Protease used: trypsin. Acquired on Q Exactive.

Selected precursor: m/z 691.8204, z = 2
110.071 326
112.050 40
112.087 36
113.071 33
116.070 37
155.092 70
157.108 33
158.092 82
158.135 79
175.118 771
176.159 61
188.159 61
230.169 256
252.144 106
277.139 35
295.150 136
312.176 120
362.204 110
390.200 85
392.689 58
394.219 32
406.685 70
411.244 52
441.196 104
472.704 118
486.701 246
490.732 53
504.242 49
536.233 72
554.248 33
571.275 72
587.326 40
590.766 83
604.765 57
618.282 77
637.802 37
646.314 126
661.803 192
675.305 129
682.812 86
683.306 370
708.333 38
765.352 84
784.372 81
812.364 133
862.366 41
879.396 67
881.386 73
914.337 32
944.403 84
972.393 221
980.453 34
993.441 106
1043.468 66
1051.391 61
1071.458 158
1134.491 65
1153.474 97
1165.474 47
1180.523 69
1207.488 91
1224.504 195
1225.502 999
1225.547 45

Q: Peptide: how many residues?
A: It has 9 residues.

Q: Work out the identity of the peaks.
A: 175.118 -> y1 | 312.176 -> y2 | 411.244 -> y3 | 571.275 -> y4 | 708.333 -> y5 | 765.352 -> y6 | 879.396 -> y7 | 993.441 -> y8 | 390.200 -> b1 | 504.242 -> b2 | 618.282 -> b3 | 675.305 -> b4 | 812.364 -> b5 | 406.685 -> b5(2+) | 972.393 -> b6 | 486.701 -> b6(2+) | 1071.458 -> b7 | 536.233 -> b7(2+) | 604.765 -> b8(2+) | 157.108 -> y1-H2O | 158.092 -> y1-NH3 | 295.150 -> y2-NH3 | 394.219 -> y3-NH3 | 554.248 -> y4-NH3 | 862.366 -> y7-NH3 | 362.204 -> a1 | 784.372 -> a5 | 944.403 -> a6 | 1043.468 -> a7 | 682.812 -> parent-H2O(2+) | 683.306 -> parent-NH3(2+) | 110.071 -> Imm-H | 112.087 -> Imm-R-NH3 | 230.169 -> intact tag

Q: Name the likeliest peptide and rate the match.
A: [+229.1629]-C[+57.0215]NNGHC[+57.0215]VHR (0.99)